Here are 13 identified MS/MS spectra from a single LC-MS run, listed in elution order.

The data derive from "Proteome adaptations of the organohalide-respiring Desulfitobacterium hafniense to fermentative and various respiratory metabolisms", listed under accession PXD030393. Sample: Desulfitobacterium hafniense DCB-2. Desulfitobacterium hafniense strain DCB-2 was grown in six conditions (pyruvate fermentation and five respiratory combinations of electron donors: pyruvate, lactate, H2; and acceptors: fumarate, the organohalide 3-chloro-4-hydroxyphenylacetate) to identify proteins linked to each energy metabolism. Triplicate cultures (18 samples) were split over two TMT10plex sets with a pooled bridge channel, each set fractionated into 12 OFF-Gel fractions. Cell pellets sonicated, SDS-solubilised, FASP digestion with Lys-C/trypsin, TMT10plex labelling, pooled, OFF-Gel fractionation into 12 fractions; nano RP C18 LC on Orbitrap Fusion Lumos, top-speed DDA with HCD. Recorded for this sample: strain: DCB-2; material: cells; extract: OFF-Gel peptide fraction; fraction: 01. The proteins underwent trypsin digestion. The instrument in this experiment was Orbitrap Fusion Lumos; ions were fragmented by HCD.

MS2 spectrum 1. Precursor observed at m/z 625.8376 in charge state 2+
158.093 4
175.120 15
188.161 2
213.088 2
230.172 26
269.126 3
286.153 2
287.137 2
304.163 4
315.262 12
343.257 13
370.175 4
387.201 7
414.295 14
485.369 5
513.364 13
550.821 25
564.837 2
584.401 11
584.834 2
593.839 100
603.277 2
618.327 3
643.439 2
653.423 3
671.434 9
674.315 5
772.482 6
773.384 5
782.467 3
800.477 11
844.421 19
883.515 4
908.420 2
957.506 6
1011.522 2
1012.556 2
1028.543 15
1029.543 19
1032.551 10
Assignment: (tmt)-IAVASEM(ox)ER (confidence 0.99)
Matched intensity: 76%; From protein: Dinitrogenase iron-molybdenum cofactor biosynthesis protein (Dhaf_1986, B8FRB1)
Assigned peaks:
158.093 4 y1-NH3
175.120 15 y1
188.161 2 ?
213.088 2 ?
230.172 26 tag ion
269.126 3 ?
286.153 2 y2-H2O
287.137 2 y2-NH3
304.163 4 y2
315.262 12 a1
343.257 13 b1
370.175 4 ?
387.201 7 y3-CH4SO
414.295 14 b2
485.369 5 a3
513.364 13 b3
550.821 25 ?
564.837 2 ?
584.401 11 b4
584.834 2 ?
593.839 100 precursor-CH4SO++
603.277 2 y5-CH4SO
618.327 3 ?
643.439 2 a5
653.423 3 b5-H2O
671.434 9 b5
674.315 5 y6-CH4SO
772.482 6 a6
773.384 5 y7-CH4SO
782.467 3 b6-H2O
800.477 11 b6
844.421 19 y8-CH4SO
883.515 4 b7-CH4SO
908.420 2 y8
957.506 6 ?
1011.522 2 ?
1012.556 2 b8-CH4SO
1028.543 15 ?
1029.543 19 ?
1032.551 10 ?

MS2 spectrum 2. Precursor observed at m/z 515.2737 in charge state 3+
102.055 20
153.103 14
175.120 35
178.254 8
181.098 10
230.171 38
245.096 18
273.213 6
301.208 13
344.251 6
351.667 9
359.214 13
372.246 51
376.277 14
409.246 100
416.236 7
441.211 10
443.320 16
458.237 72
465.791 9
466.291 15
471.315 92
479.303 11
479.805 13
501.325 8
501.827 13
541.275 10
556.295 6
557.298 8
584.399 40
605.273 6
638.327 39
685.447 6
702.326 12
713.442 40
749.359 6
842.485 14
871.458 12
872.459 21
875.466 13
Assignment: (tmt)-AAVIEEPM(ox)PADR (confidence 0.99)
Matched intensity: 66%; From protein: Uncharacterized protein (Dhaf_0589, B8FV09)
Assigned peaks:
102.055 20 Imm-E
153.103 14 ?
175.120 35 y1
178.254 8 ?
181.098 10 y3++
230.171 38 tag ion
245.096 18 internal-PM(ox)
273.213 6 a1
301.208 13 b1
344.251 6 a2
351.667 9 y6++
359.214 13 ?
372.246 51 b2
376.277 14 ?
409.246 100 ?
416.236 7 ?
441.211 10 y4-NH3
443.320 16 a3
458.237 72 y4
465.791 9 ?
466.291 15 ?
471.315 92 b3
479.303 11 ?
479.805 13 ?
501.325 8 ?
501.827 13 ?
541.275 10 y5-CH4SO
556.295 6 ?
557.298 8 ?
584.399 40 b4
605.273 6 y5
638.327 39 y6-CH4SO
685.447 6 a5
702.326 12 y6
713.442 40 b5
749.359 6 ?
842.485 14 b6
871.458 12 ?
872.459 21 ?
875.466 13 ?

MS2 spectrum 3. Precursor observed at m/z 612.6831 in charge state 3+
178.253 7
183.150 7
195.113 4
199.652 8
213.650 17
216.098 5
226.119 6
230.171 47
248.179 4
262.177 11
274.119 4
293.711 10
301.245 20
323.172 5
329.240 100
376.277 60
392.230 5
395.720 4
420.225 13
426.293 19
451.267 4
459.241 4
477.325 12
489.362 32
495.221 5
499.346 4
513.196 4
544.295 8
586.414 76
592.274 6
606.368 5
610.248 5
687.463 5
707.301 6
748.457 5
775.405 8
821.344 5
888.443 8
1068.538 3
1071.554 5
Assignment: (tmt)-VPPPQGDDNTPLK(tmt) (confidence 0.99)
Matched intensity: 76%; From protein: Elongation factor 4 (lepA, B8FUP2)
Assigned peaks:
178.253 7 ?
183.150 7 ?
195.113 4 internal-PP
199.652 8 ?
213.650 17 ?
216.098 5 internal-NT
226.119 6 internal-PQ
230.171 47 tag ion
248.179 4 ?
262.177 11 ?
274.119 4 ?
293.711 10 y3++
301.245 20 a1
323.172 5 internal-PPQ
329.240 100 b1
376.277 60 y1
392.230 5 ?
395.720 4 ?
420.225 13 internal-PPPQ
426.293 19 b2
451.267 4 ?
459.241 4 ?
477.325 12 ?
489.362 32 y2
495.221 5 internal-PPQGD
499.346 4 ?
513.196 4 internal-PQGDD
544.295 8 ?
586.414 76 y3
592.274 6 internal-PPPQGD
606.368 5 ?
610.248 5 internal-PPQGDD
687.463 5 y4
707.301 6 ?
748.457 5 b5
775.405 8 ?
821.344 5 ?
888.443 8 ?
1068.538 3 ?
1071.554 5 y8-NH3

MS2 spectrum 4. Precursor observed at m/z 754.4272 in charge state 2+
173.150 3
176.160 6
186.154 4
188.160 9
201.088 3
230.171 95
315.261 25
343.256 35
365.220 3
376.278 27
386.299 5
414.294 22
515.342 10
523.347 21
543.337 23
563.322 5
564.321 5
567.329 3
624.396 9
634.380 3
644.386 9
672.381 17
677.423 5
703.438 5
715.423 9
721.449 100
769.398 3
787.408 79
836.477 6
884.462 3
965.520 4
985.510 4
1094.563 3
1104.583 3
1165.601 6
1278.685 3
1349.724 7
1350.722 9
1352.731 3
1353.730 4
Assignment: (tmt)-LAEEDPTFK(tmt) (confidence 0.99)
Matched intensity: 86%; From protein: Elongation factor G (fusA, B8G1W3)
Assigned peaks:
173.150 3 ?
176.160 6 ?
186.154 4 ?
188.160 9 ?
201.088 3 internal-AE
230.171 95 tag ion
315.261 25 a1
343.256 35 b1
365.220 3 ?
376.278 27 y1
386.299 5 a2
414.294 22 b2
515.342 10 a3
523.347 21 y2
543.337 23 b3
563.322 5 ?
564.321 5 ?
567.329 3 ?
624.396 9 y3
634.380 3 ?
644.386 9 a4
672.381 17 b4
677.423 5 ?
703.438 5 y4-H2O
715.423 9 ?
721.449 100 y4
769.398 3 b5-H2O
787.408 79 b5
836.477 6 y5
884.462 3 b6
965.520 4 y6
985.510 4 b7
1094.563 3 y7
1104.583 3 ?
1165.601 6 y8
1278.685 3 ?
1349.724 7 ?
1350.722 9 ?
1352.731 3 ?
1353.730 4 ?

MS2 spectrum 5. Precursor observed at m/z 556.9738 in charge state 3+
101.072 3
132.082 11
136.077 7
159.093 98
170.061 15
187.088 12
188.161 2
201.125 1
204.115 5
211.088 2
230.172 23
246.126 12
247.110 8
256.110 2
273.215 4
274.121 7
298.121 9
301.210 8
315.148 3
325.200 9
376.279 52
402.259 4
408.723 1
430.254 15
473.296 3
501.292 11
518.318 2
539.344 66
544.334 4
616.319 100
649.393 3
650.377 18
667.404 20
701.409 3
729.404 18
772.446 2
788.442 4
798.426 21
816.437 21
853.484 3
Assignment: (tmt)-AEADISWQYK(tmt) (confidence 0.99)
Matched intensity: 87%; From protein: Rhodanese domain protein (Dhaf_3866, B8FS94)
Assigned peaks:
101.072 3 Imm-Q
132.082 11 ?
136.077 7 Imm-Y
159.093 98 Imm-W
170.061 15 ?
187.088 12 ?
188.161 2 ?
201.125 1 internal-IS
204.115 5 ?
211.088 2 ?
230.172 23 tag ion
246.126 12 internal-SW-CO
247.110 8 ?
256.110 2 internal-SW-H2O
273.215 4 a1
274.121 7 internal-SW
298.121 9 ?
301.210 8 b1
315.148 3 internal-WQ
325.200 9 ?
376.279 52 y1
402.259 4 a2
408.723 1 ?
430.254 15 b2
473.296 3 a3
501.292 11 b3
518.318 2 ?
539.344 66 y2
544.334 4 ?
616.319 100 b4
649.393 3 y3-H2O
650.377 18 y3-NH3
667.404 20 y3
701.409 3 a5
729.404 18 b5
772.446 2 ?
788.442 4 a6
798.426 21 b6-H2O
816.437 21 b6
853.484 3 y4

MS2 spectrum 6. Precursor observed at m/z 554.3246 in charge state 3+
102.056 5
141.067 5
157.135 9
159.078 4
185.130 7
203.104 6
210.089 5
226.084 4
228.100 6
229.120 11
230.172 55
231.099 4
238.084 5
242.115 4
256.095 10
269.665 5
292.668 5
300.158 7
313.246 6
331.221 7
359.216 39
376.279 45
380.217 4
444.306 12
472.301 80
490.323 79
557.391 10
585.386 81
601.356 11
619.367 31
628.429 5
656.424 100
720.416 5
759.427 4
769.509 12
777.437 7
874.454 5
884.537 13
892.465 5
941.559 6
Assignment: (tmt)-ELIALDGTENK(tmt) (confidence 0.99)
Matched intensity: 93%; From protein: Enolase 2 (eno2, Q24MW5)
Assigned peaks:
102.056 5 Imm-E
141.067 5 internal-GT-H2O
157.135 9 internal-IA-CO
159.078 4 internal-GT
185.130 7 internal-IA
203.104 6 internal-TE-CO
210.089 5 ?
226.084 4 ?
228.100 6 ?
229.120 11 internal-LD
230.172 55 tag ion
231.099 4 internal-TE
238.084 5 ?
242.115 4 ?
256.095 10 ?
269.665 5 ?
292.668 5 ?
300.158 7 internal-ALD
313.246 6 ?
331.221 7 a1
359.216 39 b1
376.279 45 y1
380.217 4 y5-H2O++
444.306 12 a2
472.301 80 b2
490.323 79 y2
557.391 10 a3
585.386 81 b3
601.356 11 y3-H2O
619.367 31 y3
628.429 5 a4
656.424 100 b4
720.416 5 y4
759.427 4 y5-H2O
769.509 12 b5
777.437 7 y5
874.454 5 y6-H2O
884.537 13 b6
892.465 5 y6
941.559 6 b7

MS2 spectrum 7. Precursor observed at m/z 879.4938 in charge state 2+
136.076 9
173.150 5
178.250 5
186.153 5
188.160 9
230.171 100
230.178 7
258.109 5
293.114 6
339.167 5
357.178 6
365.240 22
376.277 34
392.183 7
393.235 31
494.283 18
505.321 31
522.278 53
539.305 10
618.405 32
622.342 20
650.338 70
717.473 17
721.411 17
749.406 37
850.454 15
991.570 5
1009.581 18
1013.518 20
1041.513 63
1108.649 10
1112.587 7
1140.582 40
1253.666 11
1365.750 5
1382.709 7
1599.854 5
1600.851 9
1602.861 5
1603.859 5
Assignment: (tmt)-YEQVEYVIEK(tmt) (confidence 0.99)
Matched intensity: 90%; From protein: Methylenetetrahydrofolate reductase (Dhaf_0077, B8FY41)
Assigned peaks:
136.076 9 Imm-Y
173.150 5 ?
178.250 5 ?
186.153 5 ?
188.160 9 ?
230.171 100 tag ion
230.178 7 ?
258.109 5 internal-EQ
293.114 6 internal-EY
339.167 5 internal-EQV-H2O
357.178 6 internal-EQV
365.240 22 a1
376.277 34 y1
392.183 7 internal-VEY
393.235 31 b1
494.283 18 a2
505.321 31 y2
522.278 53 b2
539.305 10 ?
618.405 32 y3
622.342 20 a3
650.338 70 b3
717.473 17 y4
721.411 17 a4
749.406 37 b4
850.454 15 ?
991.570 5 y6-H2O
1009.581 18 y6
1013.518 20 a6
1041.513 63 b6
1108.649 10 y7
1112.587 7 a7
1140.582 40 b7
1253.666 11 b8
1365.750 5 y9
1382.709 7 b9
1599.854 5 ?
1600.851 9 ?
1602.861 5 ?
1603.859 5 ?

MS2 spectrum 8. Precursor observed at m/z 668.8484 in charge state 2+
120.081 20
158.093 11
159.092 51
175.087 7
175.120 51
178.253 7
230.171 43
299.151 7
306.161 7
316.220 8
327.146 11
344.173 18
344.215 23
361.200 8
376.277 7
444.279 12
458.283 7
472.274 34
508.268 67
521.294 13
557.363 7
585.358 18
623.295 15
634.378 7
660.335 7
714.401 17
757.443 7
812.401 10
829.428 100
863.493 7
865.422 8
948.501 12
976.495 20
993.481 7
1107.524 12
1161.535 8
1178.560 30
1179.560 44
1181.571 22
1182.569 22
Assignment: (tmt)-NQLEDFWR (confidence 0.99)
Matched intensity: 72%; From protein: Threonine--tRNA ligase (thrS, B8FZH0)
Assigned peaks:
120.081 20 Imm-F
158.093 11 y1-NH3
159.092 51 Imm-W
175.087 7 ?
175.120 51 y1
178.253 7 ?
230.171 43 tag ion
299.151 7 ?
306.161 7 ?
316.220 8 a1
327.146 11 ?
344.173 18 y2-NH3
344.215 23 b1
361.200 8 y2
376.277 7 ?
444.279 12 a2
458.283 7 ?
472.274 34 b2
508.268 67 y3
521.294 13 ?
557.363 7 a3
585.358 18 b3
623.295 15 y4
634.378 7 ?
660.335 7 precursor-NH3++
714.401 17 b4
757.443 7 ?
812.401 10 b5-NH3
829.428 100 b5
863.493 7 ?
865.422 8 y6
948.501 12 a6
976.495 20 b6
993.481 7 y7
1107.524 12 ?
1161.535 8 ?
1178.560 30 ?
1179.560 44 ?
1181.571 22 ?
1182.569 22 ?

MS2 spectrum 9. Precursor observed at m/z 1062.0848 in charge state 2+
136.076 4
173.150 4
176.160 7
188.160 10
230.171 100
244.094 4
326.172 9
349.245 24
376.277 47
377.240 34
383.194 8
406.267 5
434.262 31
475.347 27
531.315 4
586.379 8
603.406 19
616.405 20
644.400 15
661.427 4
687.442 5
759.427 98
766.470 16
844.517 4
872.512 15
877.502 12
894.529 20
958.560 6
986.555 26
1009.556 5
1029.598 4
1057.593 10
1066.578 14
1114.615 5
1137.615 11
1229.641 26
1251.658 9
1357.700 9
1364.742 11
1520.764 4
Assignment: (tmt)-FGPLDLNAGDQYQVK(tmt) (confidence 0.99)
Matched intensity: 96%; From protein: UPF0251 protein Dhaf_1981 (Dhaf_1981, B8FRA6)
Assigned peaks:
136.076 4 Imm-Y
173.150 4 ?
176.160 7 ?
188.160 10 ?
230.171 100 tag ion
244.094 4 internal-DQ
326.172 9 internal-PLD
349.245 24 a1
376.277 47 y1
377.240 34 b1
383.194 8 internal-GPLD
406.267 5 a2
434.262 31 b2
475.347 27 y2
531.315 4 b3
586.379 8 y3-NH3
603.406 19 y3
616.405 20 a4
644.400 15 b4
661.427 4 ?
687.442 5 ?
759.427 98 b5
766.470 16 y4
844.517 4 a6
872.512 15 b6
877.502 12 y5-NH3
894.529 20 y5
958.560 6 a7
986.555 26 b7
1009.556 5 y6
1029.598 4 a8
1057.593 10 b8
1066.578 14 y7
1114.615 5 b9
1137.615 11 y8
1229.641 26 b10
1251.658 9 y9
1357.700 9 b11
1364.742 11 y10
1520.764 4 b12

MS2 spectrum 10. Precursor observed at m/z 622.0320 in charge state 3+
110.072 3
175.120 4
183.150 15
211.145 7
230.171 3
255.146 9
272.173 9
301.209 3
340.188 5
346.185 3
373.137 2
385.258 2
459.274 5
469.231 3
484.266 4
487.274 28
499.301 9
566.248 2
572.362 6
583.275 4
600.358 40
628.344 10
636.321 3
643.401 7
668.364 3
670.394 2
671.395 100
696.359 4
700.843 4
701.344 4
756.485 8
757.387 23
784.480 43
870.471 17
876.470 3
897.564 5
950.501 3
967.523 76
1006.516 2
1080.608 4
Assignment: (tmt)-AGEIAIIPLEENLPR (confidence 0.99)
Matched intensity: 94%; From protein: Transcriptional regulator, LysR family (Dhaf_1148, B8G0Z2)
Assigned peaks:
110.072 3 ?
175.120 4 y1
183.150 15 internal-IP-CO
211.145 7 internal-IP
230.171 3 tag ion
255.146 9 y2-NH3
272.173 9 y2
301.209 3 b1
340.188 5 internal-PLE
346.185 3 ?
373.137 2 internal-EEN
385.258 2 y3
459.274 5 a3
469.231 3 internal-PLEE
484.266 4 y8++
487.274 28 b3
499.301 9 y4
566.248 2 ?
572.362 6 a4
583.275 4 internal-PLEEN
600.358 40 b4
628.344 10 y5
636.321 3 ?
643.401 7 a5
668.364 3 ?
670.394 2 ?
671.395 100 b5
696.359 4 internal-PLEENL
700.843 4 ?
701.344 4 ?
756.485 8 a6
757.387 23 y6
784.480 43 b6
870.471 17 y7
876.470 3 ?
897.564 5 b7
950.501 3 y8-NH3
967.523 76 y8
1006.516 2 ?
1080.608 4 y9

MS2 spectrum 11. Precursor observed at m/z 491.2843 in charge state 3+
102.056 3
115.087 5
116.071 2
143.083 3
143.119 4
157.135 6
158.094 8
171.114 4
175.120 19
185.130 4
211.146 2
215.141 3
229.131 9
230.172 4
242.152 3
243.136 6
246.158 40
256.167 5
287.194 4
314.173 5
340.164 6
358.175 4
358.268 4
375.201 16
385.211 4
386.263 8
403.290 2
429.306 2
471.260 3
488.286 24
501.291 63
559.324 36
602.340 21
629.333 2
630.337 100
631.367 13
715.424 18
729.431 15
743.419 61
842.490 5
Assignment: (tmt)-GVDELVAALEAR (confidence 0.99)
Matched intensity: 95%; From protein: ATP-dependent RNA helicase CshA (Dhaf_3118, B8G080)
Assigned peaks:
102.056 3 Imm-E
115.087 5 internal-AA-CO
116.071 2 ?
143.083 3 internal-AA
143.119 4 internal-VA-CO
157.135 6 internal-AL-CO
158.094 8 y1-NH3
171.114 4 internal-VA
175.120 19 y1
185.130 4 internal-AL
211.146 2 ?
215.141 3 internal-EL-CO
229.131 9 y2-NH3
230.172 4 tag ion
242.152 3 internal-VAA
243.136 6 internal-EL
246.158 40 y2
256.167 5 internal-AAL
287.194 4 b1
314.173 5 internal-ALE
340.164 6 ?
358.175 4 y3-NH3
358.268 4 a2
375.201 16 y3
385.211 4 internal-AALE
386.263 8 b2
403.290 2 ?
429.306 2 ?
471.260 3 y4-NH3
488.286 24 y4
501.291 63 b3
559.324 36 y5
602.340 21 a4
629.333 2 ?
630.337 100 b4
631.367 13 ?
715.424 18 a5
729.431 15 y7
743.419 61 b5
842.490 5 b6

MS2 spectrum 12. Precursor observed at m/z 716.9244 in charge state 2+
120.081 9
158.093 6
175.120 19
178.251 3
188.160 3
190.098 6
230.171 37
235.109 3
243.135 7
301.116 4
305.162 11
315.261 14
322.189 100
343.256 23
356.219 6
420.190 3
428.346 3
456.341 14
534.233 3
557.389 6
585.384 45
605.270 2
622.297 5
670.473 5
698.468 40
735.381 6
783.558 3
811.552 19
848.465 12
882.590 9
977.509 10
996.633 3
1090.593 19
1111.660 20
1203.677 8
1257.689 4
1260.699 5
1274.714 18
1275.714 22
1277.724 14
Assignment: (tmt)-LLELIANDFR (confidence 0.99)
Matched intensity: 85%; From protein: Transcriptional regulator, AsnC family (Dhaf_2404, B8FTJ8)
Assigned peaks:
120.081 9 Imm-F
158.093 6 y1-NH3
175.120 19 y1
178.251 3 ?
188.160 3 ?
190.098 6 ?
230.171 37 tag ion
235.109 3 ?
243.135 7 internal-LE
301.116 4 internal-AND
305.162 11 y2-NH3
315.261 14 a1
322.189 100 y2
343.256 23 b1
356.219 6 internal-LEL
420.190 3 y3-NH3
428.346 3 a2
456.341 14 b2
534.233 3 y4-NH3
557.389 6 a3
585.384 45 b3
605.270 2 y5-NH3
622.297 5 y5
670.473 5 a4
698.468 40 b4
735.381 6 y6
783.558 3 a5
811.552 19 b5
848.465 12 y7
882.590 9 b6
977.509 10 y8
996.633 3 b7
1090.593 19 y9
1111.660 20 b8
1203.677 8 ?
1257.689 4 ?
1260.699 5 ?
1274.714 18 ?
1275.714 22 ?
1277.724 14 ?

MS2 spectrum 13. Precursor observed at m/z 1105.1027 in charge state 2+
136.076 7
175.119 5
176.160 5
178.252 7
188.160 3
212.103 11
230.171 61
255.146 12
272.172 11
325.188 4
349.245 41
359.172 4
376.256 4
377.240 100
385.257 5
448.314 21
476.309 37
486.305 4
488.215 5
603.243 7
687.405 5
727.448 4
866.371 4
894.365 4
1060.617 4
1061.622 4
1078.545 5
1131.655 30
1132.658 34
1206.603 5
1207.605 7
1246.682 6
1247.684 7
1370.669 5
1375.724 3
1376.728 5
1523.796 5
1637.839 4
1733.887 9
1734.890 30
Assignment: (tmt)-FVPNFEDAGYILQTLPR (confidence 0.99)
Matched intensity: 86%; From protein: 4Fe-4S ferredoxin-type domain-containing protein (Dhaf_3083, B8G045)
Assigned peaks:
136.076 7 Imm-Y
175.119 5 y1
176.160 5 ?
178.252 7 ?
188.160 3 ?
212.103 11 internal-PN
230.171 61 tag ion
255.146 12 y2-NH3
272.172 11 y2
325.188 4 ?
349.245 41 a1
359.172 4 internal-PNF
376.256 4 ?
377.240 100 b1
385.257 5 y3
448.314 21 a2
476.309 37 b2
486.305 4 y4
488.215 5 internal-PNFE
603.243 7 internal-PNFED
687.405 5 b4
727.448 4 y6
866.371 4 ?
894.365 4 ?
1060.617 4 y9
1061.622 4 y9 iso1
1078.545 5 b7
1131.655 30 y10
1132.658 34 y10 iso1
1206.603 5 b9
1207.605 7 b9 iso1
1246.682 6 y11
1247.684 7 y11 iso1
1370.669 5 ?
1375.724 3 y12
1376.728 5 y12 iso1
1523.796 5 ?
1637.839 4 ?
1733.887 9 y15
1734.890 30 ?